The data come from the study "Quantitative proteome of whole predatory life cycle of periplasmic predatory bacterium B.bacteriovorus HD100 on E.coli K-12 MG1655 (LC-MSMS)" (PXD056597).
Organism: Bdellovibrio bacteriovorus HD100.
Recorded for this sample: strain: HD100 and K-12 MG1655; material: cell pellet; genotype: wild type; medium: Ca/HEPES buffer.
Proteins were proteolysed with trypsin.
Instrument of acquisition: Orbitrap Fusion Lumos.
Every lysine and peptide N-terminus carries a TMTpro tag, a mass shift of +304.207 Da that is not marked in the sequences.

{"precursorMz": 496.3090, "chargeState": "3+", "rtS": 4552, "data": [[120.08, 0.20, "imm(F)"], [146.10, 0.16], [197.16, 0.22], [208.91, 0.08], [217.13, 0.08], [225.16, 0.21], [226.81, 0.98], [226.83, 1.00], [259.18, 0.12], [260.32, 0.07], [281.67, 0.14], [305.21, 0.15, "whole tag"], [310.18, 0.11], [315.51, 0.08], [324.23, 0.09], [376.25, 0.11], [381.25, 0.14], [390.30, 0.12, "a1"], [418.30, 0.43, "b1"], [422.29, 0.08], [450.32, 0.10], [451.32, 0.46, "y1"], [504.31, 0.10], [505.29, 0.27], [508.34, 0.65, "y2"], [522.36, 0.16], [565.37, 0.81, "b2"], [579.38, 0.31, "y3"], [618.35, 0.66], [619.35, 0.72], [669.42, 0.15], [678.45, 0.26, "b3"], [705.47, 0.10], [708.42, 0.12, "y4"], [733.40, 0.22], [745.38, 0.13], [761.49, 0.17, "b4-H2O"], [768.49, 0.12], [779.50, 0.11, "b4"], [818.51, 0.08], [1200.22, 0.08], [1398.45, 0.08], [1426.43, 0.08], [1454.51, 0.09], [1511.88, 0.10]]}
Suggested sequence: LFLTEAGK
Confidence: confident, 99%
Also possible: none close
Modifications: only the fixed ones
Share of listed intensity explained: 35%
Bond coverage: 7 of 7
Species: Bdellovibrio bacteriovorus
Observed mass: 1485.905 Da
Order not fixed by the main ion series: none